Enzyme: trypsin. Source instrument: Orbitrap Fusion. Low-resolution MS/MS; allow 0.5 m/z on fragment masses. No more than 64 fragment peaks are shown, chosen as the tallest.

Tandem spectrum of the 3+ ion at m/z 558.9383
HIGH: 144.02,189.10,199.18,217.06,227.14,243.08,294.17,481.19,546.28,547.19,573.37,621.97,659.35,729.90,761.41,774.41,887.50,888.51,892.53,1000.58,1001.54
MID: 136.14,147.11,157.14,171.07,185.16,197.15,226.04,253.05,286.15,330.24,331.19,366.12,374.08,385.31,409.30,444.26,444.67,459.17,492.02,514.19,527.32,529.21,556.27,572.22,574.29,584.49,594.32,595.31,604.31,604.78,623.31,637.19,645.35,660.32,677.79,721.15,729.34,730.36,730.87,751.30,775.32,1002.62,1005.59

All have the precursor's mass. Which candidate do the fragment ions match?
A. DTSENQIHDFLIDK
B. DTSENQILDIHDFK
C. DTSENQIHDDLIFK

B = DTSENQILDIHDFK. Count the b and y ions that match: 9 for A, 14 for B and 9 for C.

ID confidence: firm, 99%
Marked peaks: 189.10 (a2), 887.50 (y7), 774.41 (y6), 199.18 (b2-H2O), 217.06 (b2), 546.28 (y4), 1000.58 (y8), 294.17 (y2), 888.51 (y7 isotope), 659.35 (y5), 621.97 (y10^2), 1001.54 (y8 isotope), 729.90 (y12^2), 409.30 (y3), 444.26 (y7^2), 775.32 (y6 isotope), 286.15 (b3-H2O), 330.24 (y5^2), 660.32 (y5 isotope), 529.21 (b5-H2O or y4-NH3), 147.11 (y1)